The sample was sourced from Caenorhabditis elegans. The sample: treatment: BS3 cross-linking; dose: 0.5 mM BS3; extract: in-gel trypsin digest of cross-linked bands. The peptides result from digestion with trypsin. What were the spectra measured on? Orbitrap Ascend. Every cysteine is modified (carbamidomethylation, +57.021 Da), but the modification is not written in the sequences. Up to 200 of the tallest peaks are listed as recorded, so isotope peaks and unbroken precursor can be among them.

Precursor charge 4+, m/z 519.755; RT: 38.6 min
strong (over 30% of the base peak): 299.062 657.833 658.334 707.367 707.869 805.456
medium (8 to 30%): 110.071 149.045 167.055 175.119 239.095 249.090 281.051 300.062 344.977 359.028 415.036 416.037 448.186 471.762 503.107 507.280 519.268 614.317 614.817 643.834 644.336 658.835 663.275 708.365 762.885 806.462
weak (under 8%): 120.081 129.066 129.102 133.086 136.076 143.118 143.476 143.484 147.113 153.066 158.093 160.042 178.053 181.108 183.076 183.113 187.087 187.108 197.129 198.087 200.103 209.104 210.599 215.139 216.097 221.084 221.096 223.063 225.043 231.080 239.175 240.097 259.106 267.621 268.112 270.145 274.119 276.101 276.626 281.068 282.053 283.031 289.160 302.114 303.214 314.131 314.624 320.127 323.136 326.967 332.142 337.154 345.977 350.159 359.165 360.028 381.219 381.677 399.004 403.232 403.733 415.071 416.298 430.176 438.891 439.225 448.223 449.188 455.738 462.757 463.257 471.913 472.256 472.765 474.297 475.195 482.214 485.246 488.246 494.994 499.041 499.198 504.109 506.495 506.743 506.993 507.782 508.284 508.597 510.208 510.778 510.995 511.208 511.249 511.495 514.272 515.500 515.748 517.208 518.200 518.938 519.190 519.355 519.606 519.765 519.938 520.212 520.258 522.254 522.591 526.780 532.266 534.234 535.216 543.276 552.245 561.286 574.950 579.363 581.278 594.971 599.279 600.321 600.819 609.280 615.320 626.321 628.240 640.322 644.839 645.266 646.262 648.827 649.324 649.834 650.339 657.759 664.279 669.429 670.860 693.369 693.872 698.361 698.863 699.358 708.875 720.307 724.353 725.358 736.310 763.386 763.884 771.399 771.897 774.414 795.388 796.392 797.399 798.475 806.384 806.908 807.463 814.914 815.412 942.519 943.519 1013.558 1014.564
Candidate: M[+15.9949]TAQSQVS[+27.9949]WAHPEYIKR, probability 0.85; or something else, probability 0.15
Modified residues: oxidation on M1 and formylation on S8
Chemical formula: C91H138N26O28S
Calculated mass: 2074.9895 Da
Matched intensity: 50%
Bonds covered: 14 of 16
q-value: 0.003
From protein: Zinc finger protein sdc-3 (sdc-3, P34706)
Residues: 1964-1980
Measured neutral mass: 2074.991 Da
Annotation: 110.071 = imm(H) | 136.076 = imm(Y) | 158.093 = y1-NH3 | 175.119 = y1 | 181.108 = int. AH-CO | 198.087 = int. QS-H2O | 200.103 = int. AQ | 209.104 = int. AH | 216.097 = int. QS | 221.096 = a2 | 231.080 = b2-H2O | 249.090 = b2 | 302.114 = b3-H2O | 303.214 = y2 | 320.127 = b3 | 403.232 = y6++ | 403.733 = y6++ 13C | 416.298 = y3 | 430.176 = b4-H2O | 438.891 = y10+++ | 439.225 = y10+++ 13C | 448.186 = b4 | 449.188 = b4 13C | 462.757 = y7-H2O++ | 463.257 = y7-H2O++ 13C | 471.762 = y7++ | 471.913 = y11+++ | 507.280 = y8++ | 507.782 = y8++ 13C | 508.284 = y8++ 13C2 | 510.208 = int. S[+27.9949]WAH | 511.208 = int. S[+27.9949]WAH 13C | 515.500 = precursor-NH3++++ | 515.748 = precursor-NH3++++ 13C | 517.208 = b5-H2O | 535.216 = b5 | 579.363 = y4 | 599.279 = b6-CH4SO | 600.321 = y9++ | 600.819 = y9++ 13C | 645.266 = b6-H2O | 648.827 = y10-H2O++ | 649.324 = y10-H2O++ 13C | 657.833 = y10++ | 658.334 = y10++ 13C | 658.835 = y10++ 13C2 | 663.275 = b6 | 664.279 = b6 13C | 698.361 = y11-H2O++ | 707.367 = y11++ | 707.869 = y11++ 13C | 708.365 = y11++ 13C2 | 762.885 = y12-NH3++ | 763.386 = y12-NH3++ 13C | 763.884 = y12-NH3++ 13C2 | 771.399 = y12++ | 771.897 = y12++ 13C | 805.456 = y6 | 806.462 = y6 13C | 807.463 = y6 13C2 | 814.914 = y13++ | 815.412 = y13++ 13C | 942.519 = y7 | 943.519 = y7 13C | 1013.558 = y8 | 1014.564 = y8 13C